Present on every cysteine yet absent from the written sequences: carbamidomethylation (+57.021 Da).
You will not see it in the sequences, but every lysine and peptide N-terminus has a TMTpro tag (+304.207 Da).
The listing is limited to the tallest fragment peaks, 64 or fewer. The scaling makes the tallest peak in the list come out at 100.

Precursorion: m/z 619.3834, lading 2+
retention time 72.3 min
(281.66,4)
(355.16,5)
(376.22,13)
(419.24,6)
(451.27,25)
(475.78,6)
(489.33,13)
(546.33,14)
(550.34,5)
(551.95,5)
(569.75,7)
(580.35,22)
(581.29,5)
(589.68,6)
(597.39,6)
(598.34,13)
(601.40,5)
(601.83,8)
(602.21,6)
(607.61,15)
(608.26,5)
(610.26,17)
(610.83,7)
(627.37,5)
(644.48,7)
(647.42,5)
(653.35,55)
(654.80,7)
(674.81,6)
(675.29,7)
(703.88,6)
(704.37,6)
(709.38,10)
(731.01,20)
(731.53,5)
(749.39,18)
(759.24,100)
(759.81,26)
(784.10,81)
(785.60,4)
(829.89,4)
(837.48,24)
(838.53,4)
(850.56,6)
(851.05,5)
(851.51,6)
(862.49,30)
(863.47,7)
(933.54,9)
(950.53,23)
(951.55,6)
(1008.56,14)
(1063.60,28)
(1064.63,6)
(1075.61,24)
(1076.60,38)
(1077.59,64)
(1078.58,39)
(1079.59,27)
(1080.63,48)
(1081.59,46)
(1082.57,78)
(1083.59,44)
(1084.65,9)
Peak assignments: 749.39: y6 | 862.49: y7 +L | 376.22: b1 +A | 489.33: b2 +L | 546.33: b3 +G | 709.38: b4 +Y | 837.48: b5 +Q | 950.53: b6 +L | 1063.60: b7 +L | 675.29: y5-NH3 | 933.54: b6-NH3 | 610.26: p-H2O(2+) | 838.53: b5 M+1 | 863.47: y7 M+1 | 951.55: b6 M+1 | 1064.63: b7 M+1
Proposed peptide: ALGYQLLR (confidence 90%)
Modified residues: only the fixed ones; Elemental formula: C51[13C]7H97N13[15N]2O14; Precursor mass error: +0.6 ppm; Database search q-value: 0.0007; Residues whose order the peaks leave open: none

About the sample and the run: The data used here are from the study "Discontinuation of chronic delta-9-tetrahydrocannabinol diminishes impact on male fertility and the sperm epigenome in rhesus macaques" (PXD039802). Sample source (organism): Macaca mulatta. The sample: run type: fraction series; material: seminal fluid; mixed conditions: pre-THC, moderate THC, heavy THC and post-discontinuation samples plus pooled reference. Protease: trypsin. Instrument used: Orbitrap Fusion. Fragment tolerance: 0.5 m/z.